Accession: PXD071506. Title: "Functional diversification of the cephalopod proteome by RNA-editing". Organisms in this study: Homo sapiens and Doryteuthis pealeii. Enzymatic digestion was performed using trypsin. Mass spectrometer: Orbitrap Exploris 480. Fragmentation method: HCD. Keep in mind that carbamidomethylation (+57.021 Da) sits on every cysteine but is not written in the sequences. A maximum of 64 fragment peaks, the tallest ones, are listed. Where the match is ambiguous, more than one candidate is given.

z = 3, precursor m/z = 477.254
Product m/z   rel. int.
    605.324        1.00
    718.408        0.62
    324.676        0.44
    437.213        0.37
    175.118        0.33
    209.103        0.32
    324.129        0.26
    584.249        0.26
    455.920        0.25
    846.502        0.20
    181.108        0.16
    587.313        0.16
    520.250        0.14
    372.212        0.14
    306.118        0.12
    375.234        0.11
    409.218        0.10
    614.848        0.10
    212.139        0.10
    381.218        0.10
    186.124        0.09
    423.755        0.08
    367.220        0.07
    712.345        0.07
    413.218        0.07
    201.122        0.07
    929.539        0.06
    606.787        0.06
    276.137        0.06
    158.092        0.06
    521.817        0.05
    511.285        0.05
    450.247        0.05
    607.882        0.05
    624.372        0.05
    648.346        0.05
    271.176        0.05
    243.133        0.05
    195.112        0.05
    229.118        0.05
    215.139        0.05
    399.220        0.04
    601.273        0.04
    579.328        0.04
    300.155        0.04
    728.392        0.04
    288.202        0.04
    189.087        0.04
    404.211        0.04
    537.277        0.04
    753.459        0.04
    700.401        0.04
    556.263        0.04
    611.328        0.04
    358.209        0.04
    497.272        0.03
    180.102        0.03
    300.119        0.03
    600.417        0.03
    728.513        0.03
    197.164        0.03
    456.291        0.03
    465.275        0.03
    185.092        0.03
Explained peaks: [(158.09, "y1-NH3"), (175.12, "y1"), (181.11, "a2"), (189.09, "int. TS"), (201.12, "int. SI"), (209.10, "b2"), (215.14, "int. LE-CO"), (229.12, "int. DI"), (243.13, "int. LE"), (271.18, "y2-NH3"), (276.14, "int. M(ox)K"), (288.20, "y2"), (300.16, "int. ADI"), (306.12, "b3-H2O"), (324.13, "b3"), (358.21, "y3-NH3"), (375.23, "y3"), (404.21, "b7-H2O 2+"), (409.22, "a4"), (413.22, "b7 2+"), (423.76, "y7 2+"), (437.21, "b4"), (455.92, "p-CH4SO 3+"), (465.28, "y8-CH4SO 2+"), (497.27, "y8 2+"), (520.25, "b5-CH4SO"), (579.33, "y10-CH4SO 2+"), (584.25, "b5"), (587.31, "y5-H2O"), (605.32, "y5"), (611.33, "y10 2+"), (648.35, "b6-CH4SO"), (700.40, "y6-H2O"), (712.35, "b6"), (718.41, "y6"), (846.50, "y7"), (929.54, "y8-CH4SO")]
Call: HADIM(ox)KLETSIR, 99%
Modified residues: oxidation on M5; Monoisotopic mass: 1428.7395 Da; Backbone bonds with an ion: 9 of 11; Protein: Syntaxin (O46345); Neutral mass: 1428.740 Da